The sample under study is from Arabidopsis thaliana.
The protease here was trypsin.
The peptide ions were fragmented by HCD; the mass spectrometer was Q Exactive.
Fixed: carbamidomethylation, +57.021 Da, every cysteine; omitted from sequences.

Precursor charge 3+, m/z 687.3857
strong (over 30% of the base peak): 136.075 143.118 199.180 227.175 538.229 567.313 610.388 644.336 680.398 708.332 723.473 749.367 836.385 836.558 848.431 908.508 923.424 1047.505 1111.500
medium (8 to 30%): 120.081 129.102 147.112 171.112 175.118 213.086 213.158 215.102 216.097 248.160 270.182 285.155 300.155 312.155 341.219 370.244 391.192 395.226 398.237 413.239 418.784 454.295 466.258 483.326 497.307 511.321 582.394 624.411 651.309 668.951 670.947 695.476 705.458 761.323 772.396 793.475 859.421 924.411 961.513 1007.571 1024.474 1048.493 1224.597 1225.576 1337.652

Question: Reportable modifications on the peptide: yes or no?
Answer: Yes. The peptide carries the following: oxidation on M17.

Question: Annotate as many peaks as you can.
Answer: 175.118 is y1; 391.192 is y3; 538.229 is y4; 651.309 is y5; 708.332 is y6; 836.385 is y7; 923.424 is y8; 1024.474 is y9; 1111.500 is y10; 1224.597 is y11; 1337.652 is y12; 227.175 is b2; 341.219 is b4; 454.295 is b5; 511.321 is b6; 624.411 is b7; 723.473 is b8; 836.558 is b9; 644.336 is y6-CH4SO; 772.396 is y7-CH4SO; 859.421 is y8-CH4SO; 1047.505 is y10-CH4SO; 705.458 is b8-H2O; 199.180 is a2; 483.326 is a6; 695.476 is a8; 143.118 is internal-LG-CO; 171.112 is internal-LG; 213.158 is internal-IV; 216.097 is internal-SQ; 270.182 is internal-GIV; 285.155 is internal-GGIG

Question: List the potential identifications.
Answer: ILGGIGIVILSTSQGIM(ox)TDR - 0.99
Likely also present: ETVSQTDYEVDLITAFTK (3+, m/z 687.34): 147.112 is y1; 248.160 is y2; 395.226 is y3; 567.313 is y5; 680.398 is y6; 761.323 is b7; 793.475 is y7; 908.508 is y8; 1007.571 is y9